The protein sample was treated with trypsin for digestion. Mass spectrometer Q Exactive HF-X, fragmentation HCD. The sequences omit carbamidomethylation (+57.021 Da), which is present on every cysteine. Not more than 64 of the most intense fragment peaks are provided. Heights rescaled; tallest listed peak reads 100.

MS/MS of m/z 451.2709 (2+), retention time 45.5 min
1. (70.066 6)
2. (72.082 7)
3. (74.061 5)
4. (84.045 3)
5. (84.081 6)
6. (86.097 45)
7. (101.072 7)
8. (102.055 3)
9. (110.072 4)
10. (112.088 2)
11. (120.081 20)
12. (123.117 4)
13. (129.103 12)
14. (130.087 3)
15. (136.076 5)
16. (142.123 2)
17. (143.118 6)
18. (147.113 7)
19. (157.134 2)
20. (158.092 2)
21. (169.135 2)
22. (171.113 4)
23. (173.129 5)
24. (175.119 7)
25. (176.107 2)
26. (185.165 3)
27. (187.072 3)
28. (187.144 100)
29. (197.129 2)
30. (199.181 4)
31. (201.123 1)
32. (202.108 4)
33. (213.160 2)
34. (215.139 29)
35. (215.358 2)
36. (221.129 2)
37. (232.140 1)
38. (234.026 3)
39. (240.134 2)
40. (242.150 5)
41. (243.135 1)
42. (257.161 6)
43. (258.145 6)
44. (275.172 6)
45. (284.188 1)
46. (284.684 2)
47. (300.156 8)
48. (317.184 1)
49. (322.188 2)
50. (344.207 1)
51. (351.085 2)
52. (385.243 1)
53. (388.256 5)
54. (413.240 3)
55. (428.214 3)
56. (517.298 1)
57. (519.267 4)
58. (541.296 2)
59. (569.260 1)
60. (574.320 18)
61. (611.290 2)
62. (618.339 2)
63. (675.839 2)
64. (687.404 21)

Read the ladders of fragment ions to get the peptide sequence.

The precursor ion at m/z 451.2709 carries charge 2+, so its neutral mass is 900.527 Da.

Here is the y series, read from the C-terminus and starting from water plus a proton (19.018):
y1 147.113: +128.095 = K
y2 275.172: +128.059 = Q
y3 388.256: +113.084 = L/I
y4 517.298: +129.042 = E
y5 574.320: +57.022 = G
y6 687.404: +113.084 = L/I
Mass difference, last y ion to MH+: 214.13 = a gap (could be L/I + T, in either order)

For the b series, read from the N-terminus and start from a proton (1.007):
b2 215.139: +214.132 = a gap (could be L/I + T, in either order)
b4 385.243: +170.104 = a gap (could be A + V, or G + L/I, in either order)

These steps get as far as <gap 214.132>LGELQK, leaving the gaps open. Any L could be I.

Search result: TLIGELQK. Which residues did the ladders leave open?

TL weighs 214.132, for the gap of 214.132.
Peptide mass: 900.528 Da (calculated).

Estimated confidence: 99%
Fragment matches: y1 at 147.113, y2 at 275.172, y3 at 388.256, y4 at 517.298, y5 at 574.320, y6 at 687.404, y6^2 at 344.207, b2 at 215.139, b4 at 385.243, y1-H2O at 129.103, y1-NH3 at 130.087, y2-H2O at 257.161, y2-NH3 at 258.145, b2-H2O at 197.129, a1 at 74.061, a2 at 187.144, internal IG-CO at 143.118, internal IG at 171.113, internal GE at 187.072, internal LQ at 242.150, internal EL at 243.135, internal IGE at 300.156, internal LIGE at 413.240, internal GELQ at 428.214, immonium E-H2O at 84.045, immonium K-NH3 at 84.081, immonium L/I at 86.097, immonium Q at 101.072, immonium E at 102.055